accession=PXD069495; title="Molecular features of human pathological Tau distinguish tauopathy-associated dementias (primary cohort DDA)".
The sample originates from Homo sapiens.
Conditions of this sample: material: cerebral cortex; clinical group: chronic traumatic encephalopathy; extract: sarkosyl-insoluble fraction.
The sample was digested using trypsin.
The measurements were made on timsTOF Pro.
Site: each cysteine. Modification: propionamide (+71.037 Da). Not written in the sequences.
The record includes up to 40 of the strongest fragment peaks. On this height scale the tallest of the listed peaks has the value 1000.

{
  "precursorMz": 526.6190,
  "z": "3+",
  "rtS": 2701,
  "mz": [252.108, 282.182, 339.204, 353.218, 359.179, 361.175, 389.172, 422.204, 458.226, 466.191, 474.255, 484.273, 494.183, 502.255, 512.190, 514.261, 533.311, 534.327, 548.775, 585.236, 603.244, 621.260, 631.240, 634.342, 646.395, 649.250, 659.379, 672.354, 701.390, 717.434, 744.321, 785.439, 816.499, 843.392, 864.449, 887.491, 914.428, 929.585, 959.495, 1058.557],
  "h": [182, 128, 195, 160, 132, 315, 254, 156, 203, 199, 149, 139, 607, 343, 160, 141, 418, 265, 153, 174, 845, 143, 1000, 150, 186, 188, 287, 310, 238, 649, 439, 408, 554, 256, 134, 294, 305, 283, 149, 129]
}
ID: EMGGHHIVALCVLK
ID confidence: 99%
PTMs: only the fixed ones
Calculated monoisotopic mass: 1576.8218 Da
Bonds covered: 7 of 13
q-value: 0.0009
Protein match: Hypoxanthine-guanine phosphoribosyltransferase (HPRT1, P00492)
Protein positions: 56-69
Residues whose order the peaks leave open: E1-M2, G3-H5, C11-K14
Peak identities:
  252.108 int. GGH
  494.183 b5-H2O
  512.190 b5
  514.261 b10-H2O^2+
  533.311 y4
  631.240 b6-H2O
  646.395 y5
  649.250 b6
  659.379 y12^2+
  717.434 y6
  744.321 b7-H2O
  816.499 y7
  843.392 b8-H2O
  914.428 b9-H2O
  929.585 y8